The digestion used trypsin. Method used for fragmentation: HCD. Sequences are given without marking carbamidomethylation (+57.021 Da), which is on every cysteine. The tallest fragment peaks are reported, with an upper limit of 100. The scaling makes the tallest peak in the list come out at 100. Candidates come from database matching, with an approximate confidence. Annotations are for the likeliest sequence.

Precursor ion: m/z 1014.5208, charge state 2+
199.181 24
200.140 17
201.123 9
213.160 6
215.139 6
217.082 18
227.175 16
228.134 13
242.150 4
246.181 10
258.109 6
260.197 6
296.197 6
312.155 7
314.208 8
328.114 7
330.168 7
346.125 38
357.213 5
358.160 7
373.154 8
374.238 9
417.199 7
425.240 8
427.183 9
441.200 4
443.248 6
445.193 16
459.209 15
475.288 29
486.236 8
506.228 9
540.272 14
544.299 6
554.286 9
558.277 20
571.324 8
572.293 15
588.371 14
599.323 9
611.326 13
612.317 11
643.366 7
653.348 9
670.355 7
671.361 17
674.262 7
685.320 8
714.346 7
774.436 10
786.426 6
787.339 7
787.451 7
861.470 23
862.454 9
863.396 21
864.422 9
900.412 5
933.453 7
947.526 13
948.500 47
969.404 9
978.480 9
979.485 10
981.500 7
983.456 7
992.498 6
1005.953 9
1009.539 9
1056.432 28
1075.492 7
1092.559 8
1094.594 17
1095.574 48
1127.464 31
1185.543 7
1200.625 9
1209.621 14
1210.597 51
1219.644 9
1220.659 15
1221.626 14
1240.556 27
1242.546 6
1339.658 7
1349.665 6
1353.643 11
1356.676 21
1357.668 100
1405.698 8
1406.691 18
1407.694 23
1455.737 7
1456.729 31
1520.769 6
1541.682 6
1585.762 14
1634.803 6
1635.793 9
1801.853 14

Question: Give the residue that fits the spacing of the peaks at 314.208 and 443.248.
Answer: Between the peaks lies a gap of 129.040, matching glutamate (E), for which the residue mass is 129.043.

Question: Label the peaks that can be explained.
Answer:
  199.181 a2
  200.140 QV-CO internal
  201.123 LS internal
  215.139 IT internal
  217.082 SE internal
  227.175 b2
  228.134 QV internal
  246.181 y2
  296.197 b3-H2O
  312.155 LSE-H2O internal
  314.208 b3
  328.114 SEE-H2O internal
  330.168 LSE internal
  346.125 SEE internal
  357.213 y3-NH3
  358.160 EEV internal
  374.238 y3
  425.240 b4-H2O
  443.248 b4
  445.193 SEEV internal
  459.209 LSEE internal
  475.288 y4
  544.299 a5
  554.286 b5-H2O
  572.293 b5
  588.371 y5
  643.366 a6
  653.348 b6-H2O
  671.361 b6
  774.436 y7
  861.470 y8
  933.453 b8
  948.500 y9
  1095.574 y10
  1210.597 y11
  1339.658 y12-H2O
  1357.668 y12
  1456.729 y13
  1585.762 y14
  1801.853 y16

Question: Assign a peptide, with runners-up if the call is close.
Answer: LLSEEVFDFSSGQ[Deamidated]ITQVK
Posterior probability: 99%

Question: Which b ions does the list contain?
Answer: b2, b3, b4, b5, b6 and b8.

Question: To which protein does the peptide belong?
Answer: Exportin-1 (XPO1, O14980), residues 173 to 190.

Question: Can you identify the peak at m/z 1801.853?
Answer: m/z 1801.853, ion y16, the last 16 residues (SEEVFDFSSGQITQVK), charge 1+.

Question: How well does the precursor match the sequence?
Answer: Taking 1014.5122 as the calculated m/z, the error equals +8.4 ppm.